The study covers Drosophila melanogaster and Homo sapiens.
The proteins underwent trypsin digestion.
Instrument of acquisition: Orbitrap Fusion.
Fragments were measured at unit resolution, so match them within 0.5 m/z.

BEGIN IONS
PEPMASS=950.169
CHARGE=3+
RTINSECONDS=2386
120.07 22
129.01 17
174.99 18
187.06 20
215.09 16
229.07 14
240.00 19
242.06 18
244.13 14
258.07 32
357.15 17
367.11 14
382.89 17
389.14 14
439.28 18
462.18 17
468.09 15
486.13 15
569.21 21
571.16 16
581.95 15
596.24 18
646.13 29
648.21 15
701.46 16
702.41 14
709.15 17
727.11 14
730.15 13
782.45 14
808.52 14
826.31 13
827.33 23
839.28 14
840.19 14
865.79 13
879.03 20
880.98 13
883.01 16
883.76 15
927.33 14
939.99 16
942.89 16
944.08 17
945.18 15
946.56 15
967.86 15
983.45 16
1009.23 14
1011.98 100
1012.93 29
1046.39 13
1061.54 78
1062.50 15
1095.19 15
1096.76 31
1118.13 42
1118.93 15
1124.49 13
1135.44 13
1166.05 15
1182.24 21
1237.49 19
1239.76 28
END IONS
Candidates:
#1 VGTLDQLVGLSDDLGKLDTYVEQITR (0.99)
Modifications: none
Chemical formula: C124H206N32O44
Calculated monoisotopic mass: 2847.4866 Da
Backbone bonds with an ion: 14 of 25
Organism: Drosophila melanogaster
Precursor neutral mass: 2847.485 Da
Ions assigned: y1 (174.99) | y3 (389.14) | y5 (646.13) | y8 (1009.23) | y9 (1124.49) | y10 (1237.49) | y16(2+) (927.33) | y17(2+) (983.45) | y18(2+) (1011.98) | y19(2+) (1061.54) | y20(2+) (1118.13) | y21(2+) (1182.24) | y22(2+) (1239.76) | b3 (258.07) | b5 (486.13) | b8 (826.31) | b3-H2O (240.00) | b5-H2O (468.09) | b6-H2O (596.24) | a2 (129.01) | precursor-H2O(3+) (944.08)